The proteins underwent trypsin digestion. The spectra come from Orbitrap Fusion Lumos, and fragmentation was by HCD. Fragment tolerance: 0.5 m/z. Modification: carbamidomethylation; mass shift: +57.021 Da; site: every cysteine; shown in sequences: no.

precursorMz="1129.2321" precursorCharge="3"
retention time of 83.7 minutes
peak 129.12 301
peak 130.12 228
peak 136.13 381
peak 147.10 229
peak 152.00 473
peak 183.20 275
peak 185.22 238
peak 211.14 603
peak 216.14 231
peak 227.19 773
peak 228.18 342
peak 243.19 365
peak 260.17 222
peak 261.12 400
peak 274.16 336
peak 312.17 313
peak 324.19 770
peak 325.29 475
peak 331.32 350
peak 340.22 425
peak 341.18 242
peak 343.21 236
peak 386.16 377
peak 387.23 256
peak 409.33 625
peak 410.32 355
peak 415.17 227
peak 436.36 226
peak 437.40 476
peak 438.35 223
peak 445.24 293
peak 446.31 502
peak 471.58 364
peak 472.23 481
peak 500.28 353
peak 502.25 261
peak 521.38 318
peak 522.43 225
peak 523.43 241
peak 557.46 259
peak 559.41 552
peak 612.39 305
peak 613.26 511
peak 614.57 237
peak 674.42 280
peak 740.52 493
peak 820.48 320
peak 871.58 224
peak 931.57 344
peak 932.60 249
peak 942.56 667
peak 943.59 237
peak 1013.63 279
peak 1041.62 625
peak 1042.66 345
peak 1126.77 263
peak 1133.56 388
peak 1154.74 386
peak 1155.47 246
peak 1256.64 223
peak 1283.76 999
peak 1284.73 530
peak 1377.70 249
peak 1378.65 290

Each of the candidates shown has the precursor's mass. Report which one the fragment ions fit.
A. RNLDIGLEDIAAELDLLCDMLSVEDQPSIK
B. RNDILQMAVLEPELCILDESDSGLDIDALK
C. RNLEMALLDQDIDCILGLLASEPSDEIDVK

Answer: B

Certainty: 99%
What each peak is: 1283.76 b11+, 942.56 b8+, 1041.62 b9+, 559.41 y5+, 1284.73 b11+ isotope, 446.31 y4+, 740.52 b6+, 1133.56 y11+, 1154.74 b10+, 136.13 b2++, 386.16 b3+, 243.19 a2+, 331.32 y3+, 1042.66 b9+ isotope, 931.57 y9+, 521.38 b9++, 612.39 b5+, 129.12 y1-H2O+ or a1+, 674.42 y6+, 1013.63 a9+, 932.60 y9+ isotope, 1377.70 y13+, 943.59 b8+ isotope, 147.10 y1+, 436.36 b7++, 871.58 b7+, 260.17 y2+